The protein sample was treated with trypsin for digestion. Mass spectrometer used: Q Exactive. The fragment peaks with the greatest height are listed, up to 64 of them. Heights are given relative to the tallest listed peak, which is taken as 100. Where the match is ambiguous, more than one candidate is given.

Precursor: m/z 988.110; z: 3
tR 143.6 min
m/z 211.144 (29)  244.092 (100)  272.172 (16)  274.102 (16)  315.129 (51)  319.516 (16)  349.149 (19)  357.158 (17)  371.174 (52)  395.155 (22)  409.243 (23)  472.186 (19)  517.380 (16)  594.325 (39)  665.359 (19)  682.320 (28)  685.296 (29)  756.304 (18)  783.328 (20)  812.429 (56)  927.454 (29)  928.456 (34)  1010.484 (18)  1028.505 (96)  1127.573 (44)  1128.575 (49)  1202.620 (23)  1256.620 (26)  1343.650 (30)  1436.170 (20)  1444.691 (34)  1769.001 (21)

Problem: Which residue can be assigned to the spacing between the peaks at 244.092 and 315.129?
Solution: Here the gap is 71.037, a match for alanine (A) with its residue mass of 71.037.

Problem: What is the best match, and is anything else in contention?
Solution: DQAPIC(cam)PVDASGC(cam)FTSEVTDFAGQYVK [99%]

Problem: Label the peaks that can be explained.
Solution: y3+ = 409.243, y5+ = 594.325, y6+ = 665.359, y7+ = 812.429, y8+ = 927.454, y9+ = 1028.505, y10+ = 1127.573, y11+ = 1256.620, y12+ = 1343.650, y13+ = 1444.691, b2+ = 244.092, b3+ = 315.129, b6+ = 685.296, y9-H2O+ = 1010.484, b4-NH3+ = 395.155, int. PI = 211.144, int. DAS = 274.102, int. GQY = 349.149, int. C(cam)PV = 357.158, int. PIC(cam) = 371.174, int. C(cam)PVD = 472.186, int. PIC(cam)PVD = 682.320, y8+ isotope = 928.456, y10+ isotope = 1128.575

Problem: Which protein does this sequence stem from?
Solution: Isoleucine--tRNA ligase, cytoplasmic (IARS1, A0A671U5C9), residues 371 to 397.

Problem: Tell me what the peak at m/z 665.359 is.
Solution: Ion y6+ is the peak at m/z 665.359: the last 6 residues (AGQYVK), charge 1+.